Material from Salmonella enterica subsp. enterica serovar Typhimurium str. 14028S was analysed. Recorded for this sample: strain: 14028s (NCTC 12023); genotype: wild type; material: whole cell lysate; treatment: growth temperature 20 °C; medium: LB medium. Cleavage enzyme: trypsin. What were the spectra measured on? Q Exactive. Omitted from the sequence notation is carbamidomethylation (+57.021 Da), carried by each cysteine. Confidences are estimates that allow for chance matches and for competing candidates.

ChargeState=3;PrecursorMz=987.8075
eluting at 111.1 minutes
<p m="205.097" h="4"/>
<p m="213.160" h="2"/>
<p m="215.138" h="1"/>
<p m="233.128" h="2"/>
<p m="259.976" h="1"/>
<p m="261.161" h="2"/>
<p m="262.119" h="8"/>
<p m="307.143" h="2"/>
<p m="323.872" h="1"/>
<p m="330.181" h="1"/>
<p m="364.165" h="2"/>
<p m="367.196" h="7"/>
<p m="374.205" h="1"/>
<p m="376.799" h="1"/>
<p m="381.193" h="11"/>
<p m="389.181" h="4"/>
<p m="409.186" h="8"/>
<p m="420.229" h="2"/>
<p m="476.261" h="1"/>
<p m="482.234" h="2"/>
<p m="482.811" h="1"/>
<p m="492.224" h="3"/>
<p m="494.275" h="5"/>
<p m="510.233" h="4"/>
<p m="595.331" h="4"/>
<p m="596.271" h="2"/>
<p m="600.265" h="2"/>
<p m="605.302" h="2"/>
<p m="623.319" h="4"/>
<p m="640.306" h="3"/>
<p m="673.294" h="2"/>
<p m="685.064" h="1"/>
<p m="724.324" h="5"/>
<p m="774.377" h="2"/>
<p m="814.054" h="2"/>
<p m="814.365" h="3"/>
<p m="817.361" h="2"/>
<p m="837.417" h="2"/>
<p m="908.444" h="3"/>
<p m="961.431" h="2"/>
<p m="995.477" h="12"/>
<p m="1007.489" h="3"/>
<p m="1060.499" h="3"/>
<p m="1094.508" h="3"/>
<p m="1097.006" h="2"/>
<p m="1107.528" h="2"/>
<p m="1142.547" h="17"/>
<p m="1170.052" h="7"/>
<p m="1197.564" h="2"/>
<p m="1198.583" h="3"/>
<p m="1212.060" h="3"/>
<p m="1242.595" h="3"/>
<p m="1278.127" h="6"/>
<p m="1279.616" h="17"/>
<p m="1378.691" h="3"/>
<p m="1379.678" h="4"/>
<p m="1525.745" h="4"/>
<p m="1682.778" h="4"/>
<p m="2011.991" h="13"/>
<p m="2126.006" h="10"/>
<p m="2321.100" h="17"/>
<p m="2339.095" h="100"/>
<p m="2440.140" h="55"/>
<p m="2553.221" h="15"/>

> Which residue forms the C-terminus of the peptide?
Lysine, written K.

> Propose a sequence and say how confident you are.
GFGFITPDDGSKDVFVHFSAIQNDGYK (0.99)

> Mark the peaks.
b2 at 205.097, int(IT) at 215.138, int(FI) at 261.161, b3 at 262.119, y3 at 367.196, a4 at 381.193, b4 at 409.186, y5 at 596.271, int(PDDGSK) at 600.265, b6-H2O at 605.302, b6 at 623.319, y11(2+) at 640.306, y6 at 724.324, y7 at 837.417, y8 at 908.444, y9 at 995.477, y10 at 1142.547, y21(2+) at 1170.052, y22-NH3(2+) at 1212.060, y11 at 1279.616, y12 at 1378.691, y13 at 1525.745, y18 at 2011.991, y21-H2O at 2321.100, y21 at 2339.095, y22 at 2440.140, y23 at 2553.221

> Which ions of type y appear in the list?
y3, y5, y6, y7, y8, y9, y10, y11, y12, y13, y18, y21, y22 and y23.

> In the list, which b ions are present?
b2, b3, b4 and b6.